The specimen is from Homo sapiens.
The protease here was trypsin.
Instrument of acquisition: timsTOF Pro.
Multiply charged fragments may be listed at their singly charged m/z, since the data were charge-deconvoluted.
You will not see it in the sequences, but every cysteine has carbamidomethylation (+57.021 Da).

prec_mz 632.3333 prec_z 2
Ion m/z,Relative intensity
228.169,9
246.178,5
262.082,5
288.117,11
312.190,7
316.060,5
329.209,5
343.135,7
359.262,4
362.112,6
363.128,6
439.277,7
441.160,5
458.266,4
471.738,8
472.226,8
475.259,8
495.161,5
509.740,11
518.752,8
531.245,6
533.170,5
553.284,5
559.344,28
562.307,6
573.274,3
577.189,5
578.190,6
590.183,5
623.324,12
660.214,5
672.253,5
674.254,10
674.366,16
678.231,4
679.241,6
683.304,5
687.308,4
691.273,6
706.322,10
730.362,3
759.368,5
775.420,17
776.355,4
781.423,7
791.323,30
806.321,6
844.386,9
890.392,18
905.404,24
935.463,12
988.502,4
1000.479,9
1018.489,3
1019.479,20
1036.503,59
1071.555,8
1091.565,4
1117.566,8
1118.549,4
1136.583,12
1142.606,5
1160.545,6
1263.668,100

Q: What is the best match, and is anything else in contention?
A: KVTCTN(+0.98)AELVK (0.99)

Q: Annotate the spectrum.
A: 246.18 -> y2 | 359.26 -> y3 | 559.34 -> y5 | 674.37 -> y6 | 775.42 -> y7 | 935.46 -> y8 | 1036.50 -> y9 | 518.75 -> y9^2 | 228.17 -> b2 | 776.36 -> b7 | 905.40 -> b8 | 1018.49 -> b9 | 509.74 -> b9^2 | 1117.57 -> b10 | 1019.48 -> y9-NH3 | 1118.55 -> y10-NH3 | 312.19 -> b3-NH3 | 472.23 -> b4-NH3 | 573.27 -> b5-NH3 | 687.31 -> b6-H2O | 1000.48 -> b9-H2O | 623.32 -> precursor-H2O^2 | 288.12 -> int TN(+0.98)A